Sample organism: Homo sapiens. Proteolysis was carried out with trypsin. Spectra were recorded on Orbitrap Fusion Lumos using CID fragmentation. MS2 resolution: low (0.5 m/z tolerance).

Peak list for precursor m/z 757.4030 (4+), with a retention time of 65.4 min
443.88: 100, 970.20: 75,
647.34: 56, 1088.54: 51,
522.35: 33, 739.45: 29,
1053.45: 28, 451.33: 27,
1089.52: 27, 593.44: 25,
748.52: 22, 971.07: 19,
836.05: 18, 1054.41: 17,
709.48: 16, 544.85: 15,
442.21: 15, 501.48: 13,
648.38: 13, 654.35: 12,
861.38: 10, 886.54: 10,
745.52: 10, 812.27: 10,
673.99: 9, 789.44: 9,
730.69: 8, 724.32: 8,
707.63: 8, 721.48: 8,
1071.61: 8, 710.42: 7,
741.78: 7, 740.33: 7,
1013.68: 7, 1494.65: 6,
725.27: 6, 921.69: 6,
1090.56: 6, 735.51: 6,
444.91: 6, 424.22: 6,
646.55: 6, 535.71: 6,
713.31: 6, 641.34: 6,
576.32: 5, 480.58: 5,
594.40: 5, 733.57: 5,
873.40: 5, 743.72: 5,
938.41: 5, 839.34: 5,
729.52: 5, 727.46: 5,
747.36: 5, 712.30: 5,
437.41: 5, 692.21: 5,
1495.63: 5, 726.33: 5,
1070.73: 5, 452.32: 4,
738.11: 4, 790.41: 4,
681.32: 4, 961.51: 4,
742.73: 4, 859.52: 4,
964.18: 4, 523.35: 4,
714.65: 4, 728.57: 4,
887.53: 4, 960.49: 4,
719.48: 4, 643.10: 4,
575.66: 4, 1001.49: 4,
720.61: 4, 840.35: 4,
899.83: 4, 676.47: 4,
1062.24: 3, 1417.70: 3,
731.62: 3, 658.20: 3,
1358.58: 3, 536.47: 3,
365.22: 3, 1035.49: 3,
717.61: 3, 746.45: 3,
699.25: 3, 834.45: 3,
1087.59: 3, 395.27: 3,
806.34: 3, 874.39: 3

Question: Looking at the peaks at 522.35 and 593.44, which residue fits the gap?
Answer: It works out to 71.09, which fits alanine (A) (residue mass 71.04).

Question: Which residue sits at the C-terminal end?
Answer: Residue: lysine (K).

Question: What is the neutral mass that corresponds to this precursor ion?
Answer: 3025.583 Da, which is the difference m/z − 1.00728 multiplied by 4.

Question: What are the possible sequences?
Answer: [+304.2071]-AEAAPESQPPASEDLEVDPPVAAK[+304.2071]
Assignment confidence: very high, 99%
Alternative assignments: none in contention

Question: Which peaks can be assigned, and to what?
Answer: 443.88 is y6 2+, 451.33 is y1, 452.32 is y1 iso1, 501.48 is y7 2+, 522.35 is y2, 523.35 is y2 iso1, 544.85 is b8 2+, 593.44 is y3, 594.40 is y3 iso1, 647.34 is b4, 648.38 is b4 iso1, 789.44 is y5, 790.41 is y5 iso1, 873.40 is b6, 874.39 is b6 iso1, 886.54 is y6, 887.53 is y6 iso1, 960.49 is b7, 970.20 is y16 2+, 1088.54 is b8, 1089.52 is b8 iso1

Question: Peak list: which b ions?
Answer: b4, b6, b7 and b8.

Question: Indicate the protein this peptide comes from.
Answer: Msx2-interacting protein (SPEN, Q96T58), residues 1791 to 1814.